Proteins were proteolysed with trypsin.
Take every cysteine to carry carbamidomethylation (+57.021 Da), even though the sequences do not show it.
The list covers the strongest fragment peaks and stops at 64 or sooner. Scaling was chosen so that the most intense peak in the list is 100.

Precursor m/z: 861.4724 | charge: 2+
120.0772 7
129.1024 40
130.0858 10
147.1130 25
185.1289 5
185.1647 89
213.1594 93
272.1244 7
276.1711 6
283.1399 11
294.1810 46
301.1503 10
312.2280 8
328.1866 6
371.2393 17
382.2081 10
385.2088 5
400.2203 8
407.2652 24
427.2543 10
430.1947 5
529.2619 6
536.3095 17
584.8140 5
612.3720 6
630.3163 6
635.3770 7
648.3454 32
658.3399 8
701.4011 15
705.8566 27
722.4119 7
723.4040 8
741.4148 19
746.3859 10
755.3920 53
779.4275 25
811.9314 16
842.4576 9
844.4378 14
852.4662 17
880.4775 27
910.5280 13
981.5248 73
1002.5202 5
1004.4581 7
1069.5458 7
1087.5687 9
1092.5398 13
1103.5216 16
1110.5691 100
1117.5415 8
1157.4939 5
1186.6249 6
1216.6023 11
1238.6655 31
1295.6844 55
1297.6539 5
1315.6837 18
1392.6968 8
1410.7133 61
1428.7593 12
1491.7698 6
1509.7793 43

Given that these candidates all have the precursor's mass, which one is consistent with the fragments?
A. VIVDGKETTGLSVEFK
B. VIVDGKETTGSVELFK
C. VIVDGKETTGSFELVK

The answer is B. For the b and y ions, the match counts are 22 for A, 29 for B and 22 for C.

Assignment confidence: 99%
Peaks accounted for:
129.1024  y1-H2O
130.0858  y1-NH3
147.1130  y1
185.1647  a2
213.1594  b2
272.1244  VDG internal
276.1711  y2-H2O
294.1810  y2
301.1503  DGK internal
312.2280  b3
328.1866  IVD internal
385.2088  IVDG internal
400.2203  VDGK internal
407.2652  y3
427.2543  b4
430.1947  DGKE internal
536.3095  y4
584.8140  b12-H2O²⁺
612.3720  b6
635.3770  y5
648.3454  y12²⁺
658.3399  b13²⁺
705.8566  y13²⁺
722.4119  y6
723.4040  b7-H2O
741.4148  b7
746.3859  y14-H2O²⁺
755.3920  y14²⁺
779.4275  y7
811.9314  y15²⁺
842.4576  b8
852.4662  prec-H2O²⁺
880.4775  y8
981.5248  y9
1069.5458  b11-H2O
1087.5687  b11
1110.5691  y10
1186.6249  b12
1238.6655  y11
1295.6844  y12
1297.6539  b13-H2O
1315.6837  b13
1392.6968  y13-H2O
1410.7133  y13
1428.7593  b14
1491.7698  y14-H2O
1509.7793  y14